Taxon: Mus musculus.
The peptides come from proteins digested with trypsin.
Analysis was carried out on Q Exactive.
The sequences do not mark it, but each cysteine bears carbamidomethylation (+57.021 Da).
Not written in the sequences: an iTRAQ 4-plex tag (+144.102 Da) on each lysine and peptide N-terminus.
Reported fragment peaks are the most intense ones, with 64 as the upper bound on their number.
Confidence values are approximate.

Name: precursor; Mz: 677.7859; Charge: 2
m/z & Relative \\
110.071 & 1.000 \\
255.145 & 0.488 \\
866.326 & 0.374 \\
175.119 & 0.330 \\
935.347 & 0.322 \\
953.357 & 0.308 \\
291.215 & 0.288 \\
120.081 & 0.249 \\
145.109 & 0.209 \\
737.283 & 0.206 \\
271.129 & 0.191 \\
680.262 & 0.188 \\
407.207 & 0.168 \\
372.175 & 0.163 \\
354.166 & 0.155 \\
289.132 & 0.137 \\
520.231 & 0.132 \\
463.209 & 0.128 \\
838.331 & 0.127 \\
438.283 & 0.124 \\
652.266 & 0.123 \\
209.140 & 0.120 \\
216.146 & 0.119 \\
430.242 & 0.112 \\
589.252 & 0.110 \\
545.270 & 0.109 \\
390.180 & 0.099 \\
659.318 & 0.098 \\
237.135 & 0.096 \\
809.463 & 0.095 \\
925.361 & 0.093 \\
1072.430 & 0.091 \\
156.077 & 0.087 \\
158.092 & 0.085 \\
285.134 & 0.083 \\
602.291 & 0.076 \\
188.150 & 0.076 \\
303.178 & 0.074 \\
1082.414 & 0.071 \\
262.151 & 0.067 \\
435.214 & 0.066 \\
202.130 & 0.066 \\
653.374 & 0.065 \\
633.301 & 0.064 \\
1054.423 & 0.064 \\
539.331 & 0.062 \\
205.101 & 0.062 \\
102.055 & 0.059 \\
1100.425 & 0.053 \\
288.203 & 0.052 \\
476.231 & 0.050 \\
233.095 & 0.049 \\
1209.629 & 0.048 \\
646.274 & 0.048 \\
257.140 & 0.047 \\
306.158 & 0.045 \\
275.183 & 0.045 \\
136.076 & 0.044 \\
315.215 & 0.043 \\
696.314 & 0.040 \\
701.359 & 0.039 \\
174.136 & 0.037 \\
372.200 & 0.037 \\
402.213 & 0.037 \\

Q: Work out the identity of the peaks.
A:
- 255.15: y2 +HV
- 402.21: y3 +F
- 202.13: b1 +G
- 303.18: b2 +T
- 463.21: b3 +C
- 520.23: b4 +G
- 680.26: b5 +C
- 737.28: b6 +G
- 866.33: b7 +E
- 953.36: b8 +S
- 1100.43: b9 +F
- 237.14: y2-H2O
- 935.35: b8-H2O
- 1082.41: b9-H2O
- 174.14: a1
- 275.18: a2
- 435.21: a3
- 652.27: a5
- 838.33: a7
- 925.36: a8
- 1072.43: a9
- 257.14: int FH-CO
- 285.13: int FH
- 102.06: imm(E)
- 110.07: imm(H)
- 120.08: imm(F)
- 145.11: whole tag

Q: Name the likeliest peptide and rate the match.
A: GTCGCGESFHV
Confidence: 99%
Close rivals: -

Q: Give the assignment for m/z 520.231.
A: The ion observed at m/z 520.231 is b4. It represents the first 4 residues (GTCG), charge 1+.